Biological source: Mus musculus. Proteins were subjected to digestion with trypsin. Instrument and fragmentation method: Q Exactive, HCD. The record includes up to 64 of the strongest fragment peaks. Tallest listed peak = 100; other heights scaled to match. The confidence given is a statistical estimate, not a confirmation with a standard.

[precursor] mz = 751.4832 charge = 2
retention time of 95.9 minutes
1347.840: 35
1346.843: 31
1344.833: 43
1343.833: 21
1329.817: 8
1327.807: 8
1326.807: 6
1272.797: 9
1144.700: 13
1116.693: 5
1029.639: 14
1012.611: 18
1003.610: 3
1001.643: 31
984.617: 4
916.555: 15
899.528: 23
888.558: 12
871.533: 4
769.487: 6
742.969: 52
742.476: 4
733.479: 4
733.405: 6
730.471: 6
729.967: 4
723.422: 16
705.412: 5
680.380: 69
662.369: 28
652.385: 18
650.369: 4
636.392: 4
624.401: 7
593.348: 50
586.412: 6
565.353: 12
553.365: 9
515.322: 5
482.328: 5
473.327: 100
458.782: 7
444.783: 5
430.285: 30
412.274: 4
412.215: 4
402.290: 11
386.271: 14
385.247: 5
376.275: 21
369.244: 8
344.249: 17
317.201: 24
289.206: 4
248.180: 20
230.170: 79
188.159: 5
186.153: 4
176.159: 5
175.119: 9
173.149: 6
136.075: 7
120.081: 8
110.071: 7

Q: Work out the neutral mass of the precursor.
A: Neutral mass: 1500.952 Da; formula: (m/z − 1.00728) × 2.

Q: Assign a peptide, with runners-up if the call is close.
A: (+229.16)-RLAAQFIPK(+229.16)
Probability: 99%

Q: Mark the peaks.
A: 120.081: imm(F), 230.170: whole tag, 376.275: y1, 385.247: b5^2, 386.271: b1, 458.782: b6^2, 473.327: y2, 482.328: b2-NH3, 515.322: b7^2, 553.365: b3-NH3, 586.412: y3, 624.401: b4-NH3, 733.479: y4, 742.476: precursor-H2O^2, 742.969: precursor-NH3^2, 769.487: b5, 888.558: a6, 899.528: b6-NH3, 916.555: b6, 1001.643: a7, 1003.610: y7, 1012.611: b7-NH3, 1029.639: b7, 1116.693: y8

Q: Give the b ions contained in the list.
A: b1, b5, b6 and b7.

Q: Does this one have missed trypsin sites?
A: Yes, 1; the enzyme did not cut after R1.